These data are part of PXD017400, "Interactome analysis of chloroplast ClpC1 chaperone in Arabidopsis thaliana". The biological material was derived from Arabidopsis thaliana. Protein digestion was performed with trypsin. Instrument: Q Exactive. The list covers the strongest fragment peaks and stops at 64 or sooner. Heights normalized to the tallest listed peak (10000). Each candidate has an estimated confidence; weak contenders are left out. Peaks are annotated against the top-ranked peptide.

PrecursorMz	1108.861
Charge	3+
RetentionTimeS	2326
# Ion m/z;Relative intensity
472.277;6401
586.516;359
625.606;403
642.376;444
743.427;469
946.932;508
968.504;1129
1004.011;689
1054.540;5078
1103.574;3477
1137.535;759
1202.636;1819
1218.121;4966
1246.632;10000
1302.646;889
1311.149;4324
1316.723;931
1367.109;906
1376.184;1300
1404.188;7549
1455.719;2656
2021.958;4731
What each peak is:
472.277  y4
642.376  y6
743.427  y7
1103.574  y10
1202.636  y11
1004.011  y18²⁺
1054.540  y19²⁺
1218.121  y22²⁺
1246.632  y23²⁺
1311.149  y24²⁺
1404.188  y26²⁺
1302.646  y24-NH3²⁺
Sequences that fit: {"AESETGEEGPMVTESD(-18.01)IQHIVSSWTGIPVEK": "20%", "AESETGEEGPMVTE(-18.01)SDIQHIVSSWTGIPVEK": "10%", "AESETGEEGPMVTES(-18.01)DIQHIVSSWTGIPVEK": "5%"}
The doubt is over which residue is modified.
Neutral mass: 3323.561 Da